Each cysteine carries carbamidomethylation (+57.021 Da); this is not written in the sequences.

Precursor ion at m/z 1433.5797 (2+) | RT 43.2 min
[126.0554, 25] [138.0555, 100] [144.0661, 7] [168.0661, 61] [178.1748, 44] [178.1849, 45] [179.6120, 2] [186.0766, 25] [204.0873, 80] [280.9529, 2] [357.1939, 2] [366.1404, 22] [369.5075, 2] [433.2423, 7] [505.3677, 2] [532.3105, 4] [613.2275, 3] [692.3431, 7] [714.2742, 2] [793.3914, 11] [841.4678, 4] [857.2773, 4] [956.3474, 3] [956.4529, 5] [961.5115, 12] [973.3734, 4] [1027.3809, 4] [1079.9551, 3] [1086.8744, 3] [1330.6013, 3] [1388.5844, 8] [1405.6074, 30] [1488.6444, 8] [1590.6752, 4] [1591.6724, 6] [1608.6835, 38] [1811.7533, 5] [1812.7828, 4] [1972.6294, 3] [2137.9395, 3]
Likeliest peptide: DYGN(+1460.53)YTCVATNK
ID confidence: high
Runners-up: nothing close
Mods: an N-glycan of composition HexNAc4Hex4 on N4
Elemental formula: C115H180N20O62S
Calculated mass: 2865.1268 Da
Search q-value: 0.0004
Ions assigned: oxonium HexNAc fragment at 138.0555, oxonium HexNAc fragment at 144.0661, oxonium HexNAc-2H2O at 168.0661, oxonium HexNAc-H2O at 186.0766, oxonium HexNAc at 204.0873, oxonium HexHexNAc at 366.1404, y4 at 433.2423, y5 at 532.3105, b5 at 613.2275, y6 at 692.3431, b6 at 714.2742, y7 at 793.3914, b7-NH3 at 857.2773, b8-NH3 at 956.3474, y8 at 956.4529, b8 at 973.3734, b9-NH3 at 1027.3809, Y0 at 1405.6074, Y1 at 1608.6835

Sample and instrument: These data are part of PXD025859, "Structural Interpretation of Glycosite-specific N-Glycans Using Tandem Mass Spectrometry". Digested with trypsin. Recorded with HCD fragmentation (instrument: Orbitrap Fusion Lumos).